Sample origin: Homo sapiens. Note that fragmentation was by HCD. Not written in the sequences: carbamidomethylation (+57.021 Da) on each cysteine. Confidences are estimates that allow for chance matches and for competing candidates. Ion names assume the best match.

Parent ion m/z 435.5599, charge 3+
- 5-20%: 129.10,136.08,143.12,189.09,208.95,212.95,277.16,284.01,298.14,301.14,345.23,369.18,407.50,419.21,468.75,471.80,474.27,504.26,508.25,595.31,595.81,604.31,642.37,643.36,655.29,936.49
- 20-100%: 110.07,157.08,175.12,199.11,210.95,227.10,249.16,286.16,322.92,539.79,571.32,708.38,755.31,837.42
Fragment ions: 571.32 = y5, 199.11 = a2, 110.07 = imm. H, 708.38 = y6, 286.16 = y5++, 227.10 = b2, 539.79 = y10++, 175.12 = y1, 837.42 = y7, 345.23 = y3, 604.31 = y11++, 298.14 = b3, 936.49 = y8, 468.75 = y8++, 504.26 = y9++, 595.81 = y11-H2O++ 13C, 474.27 = y4, 595.31 = y11-H2O++, 277.16 = y5-H2O++, 369.18 = b4, 419.21 = y7++
ID: PEAAVEHPEAVR
Certainty: high
PTMs: none
Chemical formula: C56H89N17O19
Monoisotopic mass: 1303.6521 Da
Bond coverage: 10 of 11
Protein match: Betaine--homocysteine S-methyltransferase 1 (BHMT, Q93088)
Neutral mass: 1303.658 Da